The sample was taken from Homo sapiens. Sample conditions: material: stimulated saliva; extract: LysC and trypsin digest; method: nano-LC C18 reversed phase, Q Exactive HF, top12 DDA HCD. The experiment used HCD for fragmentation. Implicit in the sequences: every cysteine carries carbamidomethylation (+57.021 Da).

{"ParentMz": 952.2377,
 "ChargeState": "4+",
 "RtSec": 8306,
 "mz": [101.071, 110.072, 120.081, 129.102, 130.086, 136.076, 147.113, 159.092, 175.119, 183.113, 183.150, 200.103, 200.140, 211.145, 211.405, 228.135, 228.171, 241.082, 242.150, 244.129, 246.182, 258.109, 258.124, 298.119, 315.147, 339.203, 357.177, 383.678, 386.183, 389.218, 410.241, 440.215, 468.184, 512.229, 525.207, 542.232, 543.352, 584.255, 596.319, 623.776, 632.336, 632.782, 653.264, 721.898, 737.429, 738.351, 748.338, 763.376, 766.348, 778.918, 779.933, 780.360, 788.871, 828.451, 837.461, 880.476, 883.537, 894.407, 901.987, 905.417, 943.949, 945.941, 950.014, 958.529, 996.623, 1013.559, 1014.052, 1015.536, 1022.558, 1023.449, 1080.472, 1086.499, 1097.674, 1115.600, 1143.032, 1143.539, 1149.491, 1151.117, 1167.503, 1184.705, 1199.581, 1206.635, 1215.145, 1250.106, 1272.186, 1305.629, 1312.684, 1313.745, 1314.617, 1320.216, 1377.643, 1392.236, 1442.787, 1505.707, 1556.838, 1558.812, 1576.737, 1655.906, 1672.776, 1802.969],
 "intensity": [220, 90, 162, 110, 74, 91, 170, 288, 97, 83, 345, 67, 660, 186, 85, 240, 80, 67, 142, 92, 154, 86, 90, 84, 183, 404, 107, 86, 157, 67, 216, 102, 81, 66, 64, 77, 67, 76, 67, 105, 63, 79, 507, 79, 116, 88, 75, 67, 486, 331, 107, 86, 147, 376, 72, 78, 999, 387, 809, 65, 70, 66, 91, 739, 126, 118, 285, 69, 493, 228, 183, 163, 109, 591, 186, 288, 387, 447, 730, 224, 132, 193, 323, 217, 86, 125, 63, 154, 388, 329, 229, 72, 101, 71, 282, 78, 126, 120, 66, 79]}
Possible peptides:
#1 GAHSDGQLQEGSPIQAWQLFVNEESTIPRSPTVVK - 99%
Chemical formula: C167H261N47O55
Calculated monoisotopic mass: 3804.9071 Da
Precursor mass error: +3.8 ppm
Share of listed intensity explained: 78%
Cleavages seen: 26 of 34
Protein match: Polymeric immunoglobulin receptor (PIGR, P01833)
Position in protein: 326-360
Order not fixed by the main ion series: G1-D5, P28-S30, P31-V33
Explained peaks:
y1: 147.113
y2: 246.182
y5: 543.352
y8: 883.537
y9: 996.623
y10: 1097.674
y11: 1184.705
y12: 1313.745
y13: 1442.787
y13++: 721.898
y14: 1556.838
y14++: 778.918
y15: 1655.906
y15++: 828.451
y16: 1802.969
y16++: 901.987
y17++: 958.529
y18++: 1022.558
y19++: 1115.600
y20++: 1151.117
y21++: 1215.145
y23++: 1320.216
y23+++: 880.476
y25++: 1392.236
b5: 468.184
b6: 525.207
b7: 653.264
b8: 766.348
b8++: 383.678
b9: 894.407
b10: 1023.449
b10++: 512.229
b11: 1080.472
b12: 1167.503
b12++: 584.255
b13++: 632.782
b14: 1377.643
b15: 1505.707
b16: 1576.737
b16++: 788.871
b18++: 945.941
y1-H2O: 129.102
y1-NH3: 130.086
y2-H2O: 228.171
y17-NH3++: 950.014
y18-H2O++: 1013.559
y18-NH3++: 1014.052
y21-NH3++: 1206.635
b8-H2O: 748.338
b12-H2O: 1149.491
b13-H2O++: 623.776
b16-NH3++: 780.360
a2: 101.071
a8: 738.351
PI-CO internal: 183.150
QA internal: 200.103
PI internal: 211.145
QL internal: 242.150
QE internal: 258.109
AW internal: 258.124
WQ internal: 315.147
PIQ internal: 339.203
QAW internal: 386.183
QLF internal: 389.218
PIQA internal: 410.241
PIQAW internal: 596.319
imm H: 110.072
imm F: 120.081
imm W: 159.092